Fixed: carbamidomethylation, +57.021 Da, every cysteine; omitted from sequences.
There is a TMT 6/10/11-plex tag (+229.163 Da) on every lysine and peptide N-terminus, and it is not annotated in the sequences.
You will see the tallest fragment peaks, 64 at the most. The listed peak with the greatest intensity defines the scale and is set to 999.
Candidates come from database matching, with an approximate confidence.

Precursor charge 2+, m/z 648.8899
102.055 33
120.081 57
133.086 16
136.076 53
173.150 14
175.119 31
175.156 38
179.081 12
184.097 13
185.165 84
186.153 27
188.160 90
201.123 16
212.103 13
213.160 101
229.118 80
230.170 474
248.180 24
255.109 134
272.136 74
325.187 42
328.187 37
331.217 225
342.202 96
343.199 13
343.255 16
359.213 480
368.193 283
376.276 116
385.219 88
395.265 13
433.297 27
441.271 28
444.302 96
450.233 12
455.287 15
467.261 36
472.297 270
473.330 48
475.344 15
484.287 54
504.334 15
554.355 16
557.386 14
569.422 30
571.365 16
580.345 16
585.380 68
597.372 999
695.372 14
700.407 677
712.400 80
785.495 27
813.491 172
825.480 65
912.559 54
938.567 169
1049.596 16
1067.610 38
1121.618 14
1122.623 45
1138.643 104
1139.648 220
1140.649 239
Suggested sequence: EIIDLVLD[-18.0106]R
Estimated probability: 0.90
PTMs: dehydration on D8
Calculated mass: 1295.7652 Da
Intensity explained: 78%
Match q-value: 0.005
Precursor neutral mass: 1295.765 Da
Residues whose order the peaks leave open: none
Annotated peaks: y5 = 597.372, b4 = 700.407, b1 = 359.213, whole tag = 230.170, y3-NH3 = 368.193, b2 = 472.297, a1 = 331.217, b5 = 813.491, y8 = 938.567, y2-NH3 = 255.109, internal-LV = 213.160, a2 = 444.302, internal-IID = 342.202, y3 = 385.219, internal-LV-CO = 185.165, internal-ID = 229.118, y6 = 712.400, y2 = 272.136, b3 = 585.380, y7 = 825.480, y4 = 484.287, b6 = 912.559, internal-DLV = 328.187, y4-NH3 = 467.261, Imm-E = 102.055, y1 = 175.119, internal-IDLV = 441.271, a5 = 785.495, y5-NH3 = 580.345, internal-ID-CO = 201.123, internal-IIDL = 455.287, y6-NH3 = 695.372, a3 = 557.386

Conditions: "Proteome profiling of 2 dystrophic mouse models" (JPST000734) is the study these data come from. Sample organism: Mus musculus. Recorded for this sample: strain: C57BL/6 background; material: tibialis anterior muscle; health: mixed: healthy and Duchenne muscular dystrophy models; time: 16 weeks of age; multiplexed genotypes: wild type, mdx, mdx52 (3 mice each); fraction: IEF fraction 16. Protein cleavage by trypsin. Acquisition details: instrument Q Exactive, fragmentation HCD.